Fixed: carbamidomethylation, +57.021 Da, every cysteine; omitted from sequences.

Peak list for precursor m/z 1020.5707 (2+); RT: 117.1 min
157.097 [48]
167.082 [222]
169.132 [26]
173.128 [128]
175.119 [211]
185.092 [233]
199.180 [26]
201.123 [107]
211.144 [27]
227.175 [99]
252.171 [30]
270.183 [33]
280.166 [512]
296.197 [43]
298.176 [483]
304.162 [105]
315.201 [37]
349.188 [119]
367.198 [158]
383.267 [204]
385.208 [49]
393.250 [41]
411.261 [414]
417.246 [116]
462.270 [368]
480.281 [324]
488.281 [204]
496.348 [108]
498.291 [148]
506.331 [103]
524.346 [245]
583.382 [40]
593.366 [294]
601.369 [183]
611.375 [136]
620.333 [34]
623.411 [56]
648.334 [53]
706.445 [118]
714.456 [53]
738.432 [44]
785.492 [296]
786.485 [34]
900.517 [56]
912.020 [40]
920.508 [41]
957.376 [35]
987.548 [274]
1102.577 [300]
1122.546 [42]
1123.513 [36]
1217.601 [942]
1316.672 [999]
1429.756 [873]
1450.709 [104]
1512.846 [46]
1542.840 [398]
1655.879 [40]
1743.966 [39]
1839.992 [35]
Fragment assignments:
y1+ +R: 175.119
y2+ +E: 304.162
y3+ +L: 417.246
y4+ +A: 488.281
y5+ +L: 601.369
y6+ +I: 714.456
y7+ +A: 785.492
y8+ +D: 900.517
y9+ +S: 987.548
y10+ +D: 1102.577
y11+ +D: 1217.601
y12+ +V: 1316.672
y13+ +L: 1429.756
y14+ +L: 1542.840
y17+ +PSL: 1839.992
y17++: 920.508
b2+ +SL: 201.123
b3+ +P: 298.176
b4+ +S: 385.208
b5+ +L: 498.291
b6+ +L: 611.375
b3-H2O+: 280.166
b4-H2O+: 367.198
b5-H2O+: 480.281
b6-H2O+: 593.366
b7-H2O+: 706.445
a2+: 173.128
a3+: 270.183
a6+: 583.382
internal-PS-CO: 157.097
internal-PS-H2O: 167.082
internal-PS: 185.092
internal-LL-CO: 199.180
internal-LP: 211.144
internal-LL: 227.175
internal-LPSL: 411.261
internal-PSLLL: 524.346
internal-PSLLLV: 623.411
Peptide matches:
1) SLPSLLLVDDSDAILALER, 0.99
Elemental formula: C90H154N22O31
Share of listed intensity explained: 85%
Backbone bonds with an ion: 17 of 18
Protein: Response regulator/chemotaxis protein CheW (MXAN_6032, Q1CZK6)
Order not fixed by the main ion series: S1-L2

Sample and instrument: Sample species: Myxococcus xanthus DK 1622. Sample details: strain: DK1622 derivative. Proteolysis was carried out with trypsin. The mass spectrometer was Q Exactive.